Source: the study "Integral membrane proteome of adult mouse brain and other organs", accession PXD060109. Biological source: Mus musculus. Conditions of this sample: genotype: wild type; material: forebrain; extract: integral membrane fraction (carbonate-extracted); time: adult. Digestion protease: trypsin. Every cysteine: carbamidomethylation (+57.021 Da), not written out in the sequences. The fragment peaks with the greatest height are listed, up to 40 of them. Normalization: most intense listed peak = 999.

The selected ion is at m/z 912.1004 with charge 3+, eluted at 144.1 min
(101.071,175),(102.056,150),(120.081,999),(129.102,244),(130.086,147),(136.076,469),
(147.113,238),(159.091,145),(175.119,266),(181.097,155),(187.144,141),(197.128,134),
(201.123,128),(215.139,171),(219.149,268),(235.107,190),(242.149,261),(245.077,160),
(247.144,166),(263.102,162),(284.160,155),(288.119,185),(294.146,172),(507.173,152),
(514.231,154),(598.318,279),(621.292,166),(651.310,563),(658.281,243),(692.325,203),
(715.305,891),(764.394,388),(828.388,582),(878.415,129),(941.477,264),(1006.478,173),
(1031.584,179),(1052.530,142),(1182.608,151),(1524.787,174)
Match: VFSSEAAWQCVSEALQILGGSGYM[+15.9949]K (prob. 99%)
Share of listed intensity explained: 76% | Order not shown by the fragments: V1-F2, S3-A6, C10-A14, L15-Q16, G20-S21, G22-Y23
Peak annotations:
* 147.113 = y1
* 294.146 = y2
* 514.231 = y4
* 658.281 = y6
* 715.305 = y7
* 828.388 = y8
* 941.477 = y9
* 1182.608 = y11
* 247.144 = b2
* 621.292 = b6
* 692.325 = b7
* 878.415 = b8
* 1006.478 = b9
* 129.102 = y1-H2O
* 130.086 = y1-NH3
* 651.310 = y7-CH4SO
* 764.394 = y8-CH4SO
* 219.149 = a2
* 235.107 = int(FS)
* 242.149 = int(LQ)
* 288.119 = int(SEA)
* 101.071 = imm Q
* 102.056 = imm E
* 120.081 = imm F
* 136.076 = imm Y
* 159.091 = imm W